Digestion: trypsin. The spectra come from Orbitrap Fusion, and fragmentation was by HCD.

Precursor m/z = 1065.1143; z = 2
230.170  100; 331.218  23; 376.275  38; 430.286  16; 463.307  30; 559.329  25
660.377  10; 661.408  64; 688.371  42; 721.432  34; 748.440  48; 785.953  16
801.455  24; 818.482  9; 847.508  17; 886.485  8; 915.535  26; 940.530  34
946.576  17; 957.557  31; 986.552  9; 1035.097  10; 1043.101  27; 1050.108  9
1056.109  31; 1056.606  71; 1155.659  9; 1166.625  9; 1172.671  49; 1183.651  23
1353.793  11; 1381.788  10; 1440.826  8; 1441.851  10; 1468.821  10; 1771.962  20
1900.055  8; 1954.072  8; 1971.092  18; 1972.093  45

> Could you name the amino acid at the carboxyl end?
The residue is lysine (K).

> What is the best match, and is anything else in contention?
[+229.1629]-TVEELRPEVVSPTSK[+229.1629]
Match confidence: high

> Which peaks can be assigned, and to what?
whole tag	230.170
b1	331.218
y1	376.275
b2	430.286
y2	463.307
b3	559.329
a4	660.377
y4	661.408
b4	688.371
y11++	721.432
y5	748.440
y12++	785.953
b5	801.455
y6	847.508
b6-NH3	940.530
y7	946.576
b6	957.557
precursor-H2O++	1056.109
precursor-NH3++	1056.606
a8	1155.659
b8-NH3	1166.625
y9	1172.671
b8	1183.651
a10	1353.793
b10	1381.788
a11	1440.826
y11	1441.851
b11	1468.821